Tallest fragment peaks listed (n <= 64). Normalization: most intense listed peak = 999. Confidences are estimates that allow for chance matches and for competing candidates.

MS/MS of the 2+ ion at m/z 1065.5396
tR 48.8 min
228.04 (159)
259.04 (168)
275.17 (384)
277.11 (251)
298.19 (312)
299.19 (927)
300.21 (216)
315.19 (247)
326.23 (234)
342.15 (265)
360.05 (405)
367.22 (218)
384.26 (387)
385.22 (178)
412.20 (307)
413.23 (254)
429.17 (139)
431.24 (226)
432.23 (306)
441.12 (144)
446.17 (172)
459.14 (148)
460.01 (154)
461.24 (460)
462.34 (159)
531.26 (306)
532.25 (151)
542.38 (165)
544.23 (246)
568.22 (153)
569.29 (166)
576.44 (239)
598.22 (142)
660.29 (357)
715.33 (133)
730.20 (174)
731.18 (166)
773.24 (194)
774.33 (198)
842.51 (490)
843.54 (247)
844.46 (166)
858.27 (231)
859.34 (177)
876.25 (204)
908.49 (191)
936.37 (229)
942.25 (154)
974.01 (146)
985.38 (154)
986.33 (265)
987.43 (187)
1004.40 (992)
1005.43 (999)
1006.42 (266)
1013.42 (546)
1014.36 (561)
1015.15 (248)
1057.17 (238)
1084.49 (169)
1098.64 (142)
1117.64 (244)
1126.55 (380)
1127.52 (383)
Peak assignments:
275.17  y(2)+
461.24  y(3)+
1004.40  y(8)+
1117.64  y(9)+
299.19  b(3)+
412.20  b(4)+
876.25  b(8)+
1013.42  b(9)+
1126.55  b(10)+
384.26  a(4)+
531.26  a(5)+
660.29  a(6)+
462.34  y(3)+ M+1
First choice: IANLFEGMHIPTTEDWKK (0.90)
Mods: none; Molecular formula: C97H148N24O28S; Mass error: +1.4 ppm; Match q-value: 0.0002; Taxon: Bacillus subtilis; Residues the ladder does not order: I1-N3, F5-M8, P11-D15

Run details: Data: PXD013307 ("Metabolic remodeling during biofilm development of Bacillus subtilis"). The specimen is from Bacillus subtilis subsp. subtilis NCIB 3610 = ATCC 6051 = DSM 10. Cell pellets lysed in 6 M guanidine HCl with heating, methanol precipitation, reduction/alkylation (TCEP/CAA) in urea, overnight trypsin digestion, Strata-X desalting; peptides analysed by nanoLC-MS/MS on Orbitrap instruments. Peptides were generated by digestion with trypsin. Method used for fragmentation: HCD. Fragment m/z values are accurate only to about 0.5.